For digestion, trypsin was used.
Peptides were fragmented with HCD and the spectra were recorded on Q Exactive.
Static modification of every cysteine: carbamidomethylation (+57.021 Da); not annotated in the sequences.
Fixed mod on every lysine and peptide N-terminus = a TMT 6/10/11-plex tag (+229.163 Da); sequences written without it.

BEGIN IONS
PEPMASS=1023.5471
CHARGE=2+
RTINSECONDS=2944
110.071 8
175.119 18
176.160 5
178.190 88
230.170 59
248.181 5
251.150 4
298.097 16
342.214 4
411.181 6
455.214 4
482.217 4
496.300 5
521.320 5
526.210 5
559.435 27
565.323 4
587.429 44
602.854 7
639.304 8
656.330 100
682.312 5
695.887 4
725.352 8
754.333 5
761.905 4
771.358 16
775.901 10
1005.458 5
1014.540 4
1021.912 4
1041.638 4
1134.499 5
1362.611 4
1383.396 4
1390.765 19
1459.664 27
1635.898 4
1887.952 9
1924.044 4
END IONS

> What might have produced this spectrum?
{"KPVEEYAN[+0.9840]CHLAR": 0.99}

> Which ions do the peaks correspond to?
immonium H: 110.071
y1: 175.119
intact tag: 230.170
internal HL: 251.150
internal CH: 298.097
y3-NH3: 342.214
internal CHL: 411.181
internal PVEE: 455.214
internal CHLA: 482.217
y4: 496.300
internal N[+0.9840]CHL: 526.210
a1: 559.435
b1: 587.429
b6²⁺: 602.854
y5-NH3: 639.304
y5: 656.330
b8²⁺: 695.887
y6-NH3: 754.333
y6: 771.358
b9²⁺: 775.901
y8: 1005.458
precursor-H2O²⁺: 1014.540
b5: 1041.638
y9: 1134.499
y11: 1362.611
b8: 1390.765
y12: 1459.664

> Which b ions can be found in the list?
b1, b5, b6, b8 and b9.

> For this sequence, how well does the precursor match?
The deviation from the calculated m/z of 1023.5458 is +1.3 ppm.

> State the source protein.
Serotransferrin (TF, P02787), residues 588 to 600.

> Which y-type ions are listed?
y1, y4, y5, y6, y8, y9, y11 and y12.